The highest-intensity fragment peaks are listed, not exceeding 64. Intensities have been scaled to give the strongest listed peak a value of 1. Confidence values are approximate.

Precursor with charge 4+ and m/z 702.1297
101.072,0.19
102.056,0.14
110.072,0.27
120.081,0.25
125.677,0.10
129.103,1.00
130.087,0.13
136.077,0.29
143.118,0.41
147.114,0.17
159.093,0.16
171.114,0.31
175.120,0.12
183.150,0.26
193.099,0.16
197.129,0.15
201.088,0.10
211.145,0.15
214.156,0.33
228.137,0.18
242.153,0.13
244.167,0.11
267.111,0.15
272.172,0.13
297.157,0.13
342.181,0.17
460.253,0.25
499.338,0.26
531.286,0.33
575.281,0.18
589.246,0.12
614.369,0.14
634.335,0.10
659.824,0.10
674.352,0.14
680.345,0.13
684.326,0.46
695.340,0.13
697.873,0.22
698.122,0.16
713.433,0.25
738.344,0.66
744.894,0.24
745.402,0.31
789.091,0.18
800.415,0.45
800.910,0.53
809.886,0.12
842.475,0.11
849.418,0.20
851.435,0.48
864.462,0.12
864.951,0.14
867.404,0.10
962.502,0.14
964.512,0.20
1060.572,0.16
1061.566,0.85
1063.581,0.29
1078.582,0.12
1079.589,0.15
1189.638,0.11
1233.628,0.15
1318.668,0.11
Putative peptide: QILSHATDLVKPLAEESMEVDKVPR
P(correct): 90%
Mods: none
Calculated monoisotopic mass: 2804.4742 Da
Mass error: +5.5 ppm
Backbone bonds with an ion: 11 of 24
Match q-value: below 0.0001
Precursor neutral mass: 2804.490 Da
Stretches of unproven order: Q1-I2, L3-V10, P12-L13, E15-M18, K22-V23
Peak annotations: a1 101.07 | imm. E 102.06 | imm. H 110.07 | y1 175.12 | a2 214.16 | b2 242.15 | y2 272.17 | y4 499.34 | b10-NH3++ 531.29 | y5 614.37 | y11++ 659.82 | y12++ 695.34 | parent-NH3++++ 697.87 | parent-NH3++++ isotope 698.12 | y6 713.43 | y14++ 800.42 | y14++ isotope 800.91 | y7 842.48 | b8-NH3 849.42 | y15++ 864.46 | b16-NH3++ 864.95 | b9-NH3 962.50 | b10-H2O 1060.57 | b10-NH3 1061.57 | b10 1078.58 | b10 isotope 1079.59
Probably co-isolated: GLGNPLLYDGVER, charge 2, m/z 701.87; its peaks: b2 171.11 | b3 228.14 | b4 342.18 | y4 460.25 | y5 575.28 | y6 738.34 | y7 851.44 | y8 964.51

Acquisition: Sample organism: Saccharomyces cerevisiae. The study screens AMPylated (and phosphorylated) proteins in yeast mitochondria from wild-type cells and cells lacking the SelO-family AMPylase Fmp40. Percoll-purified mitochondria from both strains were analysed label-free, alongside Trx3-myc pull-downs from both backgrounds. A role for Atp16 serine 29 modification in ATP synthase coupling was then tested with point mutants. The sample: material: mitochondria; genotype: wild type; method: Orbitrap Exploris 480, DDA positive mode. The proteins underwent trypsin digestion. The experiment used HCD for fragmentation.